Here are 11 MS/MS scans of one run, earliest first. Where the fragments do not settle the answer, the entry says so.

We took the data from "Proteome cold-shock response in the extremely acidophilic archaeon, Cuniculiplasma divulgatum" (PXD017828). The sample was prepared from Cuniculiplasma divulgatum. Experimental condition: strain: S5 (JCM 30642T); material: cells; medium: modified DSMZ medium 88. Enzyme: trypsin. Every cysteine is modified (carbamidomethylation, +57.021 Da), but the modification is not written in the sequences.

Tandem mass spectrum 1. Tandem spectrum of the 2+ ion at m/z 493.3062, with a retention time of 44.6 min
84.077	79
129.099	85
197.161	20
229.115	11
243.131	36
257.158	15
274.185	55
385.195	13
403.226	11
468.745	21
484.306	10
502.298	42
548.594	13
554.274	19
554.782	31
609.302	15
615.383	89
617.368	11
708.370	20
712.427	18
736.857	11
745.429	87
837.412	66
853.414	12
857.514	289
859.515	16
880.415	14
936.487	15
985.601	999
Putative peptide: KLEIVEVR [firm, 99%]
Peaks accounted for: 257.158 (y2-NH3) | 274.185 (y2) | 403.226 (y3) | 484.306 (b4) | 502.298 (y4) | 615.383 (y5) | 712.427 (b6) | 857.514 (y7) | 985.601 (prec)

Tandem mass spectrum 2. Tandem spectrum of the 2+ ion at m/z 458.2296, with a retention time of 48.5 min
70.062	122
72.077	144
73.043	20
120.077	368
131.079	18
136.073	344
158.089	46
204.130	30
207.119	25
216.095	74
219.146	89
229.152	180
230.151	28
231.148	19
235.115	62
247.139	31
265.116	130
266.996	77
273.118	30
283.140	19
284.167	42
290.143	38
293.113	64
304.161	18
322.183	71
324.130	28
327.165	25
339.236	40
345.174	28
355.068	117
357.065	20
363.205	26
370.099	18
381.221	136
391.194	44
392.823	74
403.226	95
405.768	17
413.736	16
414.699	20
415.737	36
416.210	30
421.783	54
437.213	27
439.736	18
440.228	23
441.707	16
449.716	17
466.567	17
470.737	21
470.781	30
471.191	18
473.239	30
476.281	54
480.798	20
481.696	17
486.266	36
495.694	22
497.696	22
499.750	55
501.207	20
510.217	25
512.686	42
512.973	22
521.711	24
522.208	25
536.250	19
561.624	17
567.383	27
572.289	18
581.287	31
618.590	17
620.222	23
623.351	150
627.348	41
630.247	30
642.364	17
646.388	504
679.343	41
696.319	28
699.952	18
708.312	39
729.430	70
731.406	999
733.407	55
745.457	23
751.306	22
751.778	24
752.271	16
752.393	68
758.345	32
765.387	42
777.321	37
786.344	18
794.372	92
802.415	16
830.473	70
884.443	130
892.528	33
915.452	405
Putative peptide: YTVEFEK [tentative, 55%]
Peaks accounted for: 265.116 (b2) | 449.716 (prec-NH3²⁺) | 752.393 (y6) | 915.452 (prec)

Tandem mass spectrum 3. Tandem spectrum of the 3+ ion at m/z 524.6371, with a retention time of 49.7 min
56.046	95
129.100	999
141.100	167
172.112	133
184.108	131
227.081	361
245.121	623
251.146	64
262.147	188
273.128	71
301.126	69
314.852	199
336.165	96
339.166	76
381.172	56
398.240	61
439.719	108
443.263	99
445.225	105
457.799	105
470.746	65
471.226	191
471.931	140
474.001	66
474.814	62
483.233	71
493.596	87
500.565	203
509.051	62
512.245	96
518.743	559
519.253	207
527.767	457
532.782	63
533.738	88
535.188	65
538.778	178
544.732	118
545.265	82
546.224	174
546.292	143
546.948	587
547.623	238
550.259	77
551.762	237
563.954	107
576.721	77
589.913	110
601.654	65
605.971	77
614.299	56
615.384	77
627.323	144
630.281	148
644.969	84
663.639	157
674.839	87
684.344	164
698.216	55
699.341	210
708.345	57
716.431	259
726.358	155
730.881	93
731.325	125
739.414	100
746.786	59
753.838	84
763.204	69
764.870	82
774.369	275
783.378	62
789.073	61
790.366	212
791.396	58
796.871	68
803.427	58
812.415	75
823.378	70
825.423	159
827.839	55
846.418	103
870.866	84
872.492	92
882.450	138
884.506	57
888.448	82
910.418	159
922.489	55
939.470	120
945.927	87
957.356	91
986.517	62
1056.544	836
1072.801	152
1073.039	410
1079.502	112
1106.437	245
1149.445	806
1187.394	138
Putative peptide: KLLEGESVTIVNAAK [tentative, 60%]
Peaks accounted for: 443.263 (y9-NH3²⁺) | 470.746 (b9-NH3²⁺) | 615.384 (y6) | 716.431 (y7) | 884.506 (y9-H2O)

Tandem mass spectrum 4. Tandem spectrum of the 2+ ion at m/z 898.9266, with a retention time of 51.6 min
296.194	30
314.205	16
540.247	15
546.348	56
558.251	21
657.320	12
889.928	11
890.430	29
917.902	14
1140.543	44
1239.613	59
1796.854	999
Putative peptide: EAGSNVVYTSFDGPTPR [tentative, 60%]
Peaks accounted for: 540.247 (b6-H2O) | 558.251 (b6) | 657.320 (b7) | 889.928 (prec-H2O²⁺) | 890.430 (prec-NH3²⁺) | 1140.543 (y10) | 1239.613 (y11) | 1796.854 (prec)

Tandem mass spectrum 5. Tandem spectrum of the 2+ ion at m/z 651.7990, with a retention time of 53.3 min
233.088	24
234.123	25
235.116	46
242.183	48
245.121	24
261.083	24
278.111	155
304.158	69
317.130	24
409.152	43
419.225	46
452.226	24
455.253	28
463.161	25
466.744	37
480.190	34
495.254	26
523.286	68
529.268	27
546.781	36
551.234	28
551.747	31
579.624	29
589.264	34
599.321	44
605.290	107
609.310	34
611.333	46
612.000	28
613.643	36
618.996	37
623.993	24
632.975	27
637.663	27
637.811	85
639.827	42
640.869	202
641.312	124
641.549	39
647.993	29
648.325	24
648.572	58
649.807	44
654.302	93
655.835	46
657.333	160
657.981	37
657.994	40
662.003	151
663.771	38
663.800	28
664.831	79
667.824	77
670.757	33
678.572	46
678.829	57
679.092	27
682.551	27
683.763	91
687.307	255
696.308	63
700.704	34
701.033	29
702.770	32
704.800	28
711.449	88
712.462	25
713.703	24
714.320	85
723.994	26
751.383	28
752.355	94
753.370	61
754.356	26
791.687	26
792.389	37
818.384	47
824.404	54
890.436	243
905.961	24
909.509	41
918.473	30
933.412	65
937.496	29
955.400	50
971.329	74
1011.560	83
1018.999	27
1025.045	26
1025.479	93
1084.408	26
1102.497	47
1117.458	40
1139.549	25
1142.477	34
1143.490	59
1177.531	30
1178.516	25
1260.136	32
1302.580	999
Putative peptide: YNMAAFSVDER [good, 90%]
Peaks accounted for: 261.083 (b2-NH3) | 278.111 (b2) | 304.158 (y2) | 409.152 (b3) | 463.161 (b4-NH3) | 480.190 (b4) | 551.234 (b5) | 605.290 (y5) | 752.355 (y6) | 1025.479 (y9) | 1302.580 (prec)

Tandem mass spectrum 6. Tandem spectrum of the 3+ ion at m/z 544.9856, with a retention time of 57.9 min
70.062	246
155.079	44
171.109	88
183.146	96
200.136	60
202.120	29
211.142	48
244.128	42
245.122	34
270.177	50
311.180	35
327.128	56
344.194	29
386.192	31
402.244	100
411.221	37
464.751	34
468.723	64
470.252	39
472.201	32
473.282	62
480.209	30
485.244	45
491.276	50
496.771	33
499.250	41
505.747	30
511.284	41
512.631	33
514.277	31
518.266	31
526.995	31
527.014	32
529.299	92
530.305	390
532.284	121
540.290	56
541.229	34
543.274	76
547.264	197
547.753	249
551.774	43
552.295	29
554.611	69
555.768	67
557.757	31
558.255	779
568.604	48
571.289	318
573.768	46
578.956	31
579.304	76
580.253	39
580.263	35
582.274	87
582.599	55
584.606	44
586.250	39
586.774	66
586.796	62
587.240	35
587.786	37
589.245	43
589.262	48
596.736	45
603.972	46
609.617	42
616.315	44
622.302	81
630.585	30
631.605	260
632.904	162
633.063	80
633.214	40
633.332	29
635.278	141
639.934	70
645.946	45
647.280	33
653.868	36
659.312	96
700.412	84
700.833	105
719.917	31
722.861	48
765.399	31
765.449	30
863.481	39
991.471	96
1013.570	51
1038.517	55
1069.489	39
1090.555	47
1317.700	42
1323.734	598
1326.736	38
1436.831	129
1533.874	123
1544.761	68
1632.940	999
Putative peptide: VPLPGRPIIELTGDR [good, 90%]
Peaks accounted for: 653.868 (y12-NH3²⁺) | 700.412 (b7-NH3) | 1013.570 (y9) | 1323.734 (y12) | 1436.831 (y13) | 1533.874 (y14) | 1632.940 (prec)

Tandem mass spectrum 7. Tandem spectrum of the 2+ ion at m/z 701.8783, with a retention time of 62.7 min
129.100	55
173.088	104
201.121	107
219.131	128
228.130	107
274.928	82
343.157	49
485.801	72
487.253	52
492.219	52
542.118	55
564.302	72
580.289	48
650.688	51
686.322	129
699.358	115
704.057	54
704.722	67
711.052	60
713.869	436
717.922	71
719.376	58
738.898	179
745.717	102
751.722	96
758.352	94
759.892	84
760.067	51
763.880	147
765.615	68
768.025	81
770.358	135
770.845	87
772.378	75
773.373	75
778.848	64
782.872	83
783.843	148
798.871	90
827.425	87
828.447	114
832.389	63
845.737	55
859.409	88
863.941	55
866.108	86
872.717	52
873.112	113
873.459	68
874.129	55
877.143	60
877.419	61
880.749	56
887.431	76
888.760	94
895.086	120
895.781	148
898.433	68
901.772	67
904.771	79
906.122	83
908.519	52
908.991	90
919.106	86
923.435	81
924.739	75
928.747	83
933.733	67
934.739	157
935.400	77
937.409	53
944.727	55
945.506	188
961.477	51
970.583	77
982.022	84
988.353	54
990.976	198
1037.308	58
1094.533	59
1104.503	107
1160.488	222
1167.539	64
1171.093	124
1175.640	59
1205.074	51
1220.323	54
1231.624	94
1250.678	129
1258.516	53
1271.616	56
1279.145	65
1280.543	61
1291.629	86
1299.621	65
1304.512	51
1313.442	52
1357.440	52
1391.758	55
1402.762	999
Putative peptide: INYALDILQDPK [good, 90%]
Peaks accounted for: 228.130 (b2) | 487.253 (y4) | 828.447 (y7) | 1175.640 (y10) | 1402.762 (prec)

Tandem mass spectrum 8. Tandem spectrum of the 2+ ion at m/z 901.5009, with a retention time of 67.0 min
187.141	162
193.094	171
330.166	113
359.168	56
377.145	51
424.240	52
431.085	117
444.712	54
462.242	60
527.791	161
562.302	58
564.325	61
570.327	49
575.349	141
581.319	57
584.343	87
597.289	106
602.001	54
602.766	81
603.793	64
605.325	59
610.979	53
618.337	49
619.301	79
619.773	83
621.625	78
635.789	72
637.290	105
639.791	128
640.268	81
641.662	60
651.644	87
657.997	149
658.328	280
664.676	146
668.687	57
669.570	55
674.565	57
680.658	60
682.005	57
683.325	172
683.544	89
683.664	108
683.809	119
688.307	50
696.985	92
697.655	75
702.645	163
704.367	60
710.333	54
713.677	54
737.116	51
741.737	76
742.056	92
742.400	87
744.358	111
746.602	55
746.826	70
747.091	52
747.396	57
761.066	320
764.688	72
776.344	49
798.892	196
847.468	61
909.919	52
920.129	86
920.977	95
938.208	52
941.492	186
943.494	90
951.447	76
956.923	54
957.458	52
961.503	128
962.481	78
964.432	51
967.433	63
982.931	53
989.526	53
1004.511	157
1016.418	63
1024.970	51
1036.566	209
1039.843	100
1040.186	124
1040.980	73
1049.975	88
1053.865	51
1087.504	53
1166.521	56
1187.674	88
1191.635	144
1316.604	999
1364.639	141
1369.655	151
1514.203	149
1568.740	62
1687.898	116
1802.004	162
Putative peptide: TIAESILINPVINNYK [tentative, 60%]
Peaks accounted for: 187.141 (a2) | 847.468 (y7) | 961.503 (y8) | 1187.674 (y10) | 1802.004 (prec)

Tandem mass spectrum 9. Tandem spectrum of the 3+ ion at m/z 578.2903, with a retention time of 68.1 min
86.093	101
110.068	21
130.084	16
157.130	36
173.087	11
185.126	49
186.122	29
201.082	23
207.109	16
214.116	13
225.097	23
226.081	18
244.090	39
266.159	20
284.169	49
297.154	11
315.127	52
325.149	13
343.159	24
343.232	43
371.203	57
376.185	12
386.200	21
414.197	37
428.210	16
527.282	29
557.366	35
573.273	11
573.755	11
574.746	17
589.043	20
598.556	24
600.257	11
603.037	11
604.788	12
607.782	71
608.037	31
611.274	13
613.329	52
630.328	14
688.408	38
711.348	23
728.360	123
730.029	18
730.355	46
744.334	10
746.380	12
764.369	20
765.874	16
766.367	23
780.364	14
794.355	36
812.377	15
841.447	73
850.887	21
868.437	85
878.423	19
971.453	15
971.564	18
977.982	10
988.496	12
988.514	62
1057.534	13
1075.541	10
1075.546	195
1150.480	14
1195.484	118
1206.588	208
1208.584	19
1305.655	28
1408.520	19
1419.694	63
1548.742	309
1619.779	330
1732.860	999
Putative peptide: IAENVMSFLDLESHK [firm, 99%]
Peaks accounted for: 130.084 (y1-NH3) | 185.126 (b2) | 266.159 (y2-H2O) | 284.169 (y2) | 325.149 (internal ENV-H2O) | 343.159 (internal ENV) | 371.203 (y3) | 376.185 (internal FLD) | 414.197 (internal AENV) | 428.210 (b4) | 527.282 (b5) | 613.329 (y5) | 728.360 (y6) | 765.874 (y13-H2O²⁺) | 766.367 (y13-NH3²⁺) | 841.447 (y7) | 988.496 (b9-NH3) | 988.514 (y8) | 1057.534 (y9-H2O) | 1075.541 (y9) | 1206.588 (y10) | 1305.655 (y11) | 1419.694 (y12) | 1548.742 (y13) | 1619.779 (y14) | 1732.860 (prec)

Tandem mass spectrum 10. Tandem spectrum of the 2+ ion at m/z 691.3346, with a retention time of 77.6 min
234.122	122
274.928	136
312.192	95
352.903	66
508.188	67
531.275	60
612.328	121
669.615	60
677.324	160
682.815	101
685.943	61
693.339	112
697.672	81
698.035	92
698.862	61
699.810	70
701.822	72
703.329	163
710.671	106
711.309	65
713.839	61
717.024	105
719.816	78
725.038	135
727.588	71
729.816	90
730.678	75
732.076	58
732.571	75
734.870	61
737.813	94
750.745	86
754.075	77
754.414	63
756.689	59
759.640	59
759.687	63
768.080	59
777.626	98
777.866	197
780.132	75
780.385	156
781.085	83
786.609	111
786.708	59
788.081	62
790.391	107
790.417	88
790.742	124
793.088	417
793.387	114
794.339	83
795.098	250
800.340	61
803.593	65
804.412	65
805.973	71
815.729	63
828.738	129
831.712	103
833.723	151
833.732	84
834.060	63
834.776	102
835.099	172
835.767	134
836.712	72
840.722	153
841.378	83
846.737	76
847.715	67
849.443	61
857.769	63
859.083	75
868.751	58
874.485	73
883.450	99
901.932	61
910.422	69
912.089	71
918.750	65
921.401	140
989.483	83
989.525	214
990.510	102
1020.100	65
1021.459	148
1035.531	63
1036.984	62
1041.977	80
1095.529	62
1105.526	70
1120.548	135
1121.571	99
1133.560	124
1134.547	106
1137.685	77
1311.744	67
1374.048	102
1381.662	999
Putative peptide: NFMDIVEMINR [good, 90%]
Peaks accounted for: 234.122 (a2) | 508.188 (b4) | 682.815 (prec-NH3²⁺) | 874.485 (y7) | 989.525 (y8) | 1120.548 (y9) | 1381.662 (prec)

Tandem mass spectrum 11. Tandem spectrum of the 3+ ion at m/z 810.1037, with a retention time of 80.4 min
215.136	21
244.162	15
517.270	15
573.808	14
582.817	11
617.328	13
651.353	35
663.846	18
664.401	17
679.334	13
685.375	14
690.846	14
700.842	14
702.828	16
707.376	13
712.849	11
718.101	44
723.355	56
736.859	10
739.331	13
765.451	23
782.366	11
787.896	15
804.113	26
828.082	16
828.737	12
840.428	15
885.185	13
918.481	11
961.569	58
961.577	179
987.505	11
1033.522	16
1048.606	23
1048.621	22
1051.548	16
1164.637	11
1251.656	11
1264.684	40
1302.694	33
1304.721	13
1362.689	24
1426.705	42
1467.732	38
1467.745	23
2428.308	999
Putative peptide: VDLVDHIASTISESPVTAFVSIK [good, 90%]
Peaks accounted for: 215.136 (y4-NH3²⁺) | 517.270 (b10-H2O²⁺) | 573.808 (b11-H2O²⁺) | 582.817 (b11²⁺) | 617.328 (b12-H2O²⁺) | 664.401 (y6) | 679.334 (b6) | 690.846 (b13²⁺) | 765.451 (y7) | 804.113 (prec-H2O³⁺) | 918.481 (b18²⁺) | 961.569 (y9) | 1033.522 (b10-H2O) | 1048.606 (y10) | 1051.548 (b10) | 1164.637 (b11) | 1251.656 (b12) | 1264.684 (y12) | 1362.689 (b13-H2O) | 1467.732 (b14) | 2428.308 (prec)